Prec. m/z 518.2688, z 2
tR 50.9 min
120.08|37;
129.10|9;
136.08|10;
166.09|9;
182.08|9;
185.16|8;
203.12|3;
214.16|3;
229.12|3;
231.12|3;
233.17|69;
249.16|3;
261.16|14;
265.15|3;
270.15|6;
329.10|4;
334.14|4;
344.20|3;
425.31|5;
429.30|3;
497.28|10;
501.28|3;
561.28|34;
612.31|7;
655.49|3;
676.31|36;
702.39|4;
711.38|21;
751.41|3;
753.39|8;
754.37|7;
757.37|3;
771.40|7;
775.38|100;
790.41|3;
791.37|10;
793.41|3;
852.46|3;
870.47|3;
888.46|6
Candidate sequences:
#1 FIVDARPAM[Oxidation] (almost certain, 99%)
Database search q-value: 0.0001; From protein: NSFL1 cofactor p47 (NSFL1C, Q9UNZ2); Protein positions: 324-332; Neutral mass: 1034.523 Da; Order not shown by the fragments: A5-R6, P7-A8
Fragment ions: [(120.08, "immonium F"), (233.17, "a2"), (261.16, "b2"), (270.15, "y3-CH4SO"), (334.14, "y3"), (497.28, "y5-CH4SO"), (561.28, "y5"), (612.31, "y6-CH4SO"), (676.31, "y6"), (702.39, "b6"), (711.38, "y7-CH4SO"), (757.37, "y7-H2O"), (775.38, "y7"), (870.47, "b8"), (888.46, "y8")]

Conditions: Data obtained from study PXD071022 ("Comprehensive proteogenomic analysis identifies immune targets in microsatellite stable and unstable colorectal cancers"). Taxon: Homo sapiens. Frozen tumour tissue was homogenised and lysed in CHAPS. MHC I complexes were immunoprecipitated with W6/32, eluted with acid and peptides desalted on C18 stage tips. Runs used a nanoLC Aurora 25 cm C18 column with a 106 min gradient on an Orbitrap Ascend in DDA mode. Recorded for this sample: material: primary tumor tissue (colon); clinical group: colorectal adenocarcinoma; extract: HLA class I peptides (W6/32 immunoprecipitation). Enzyme: none (no digestion step). Instrument: Orbitrap Ascend.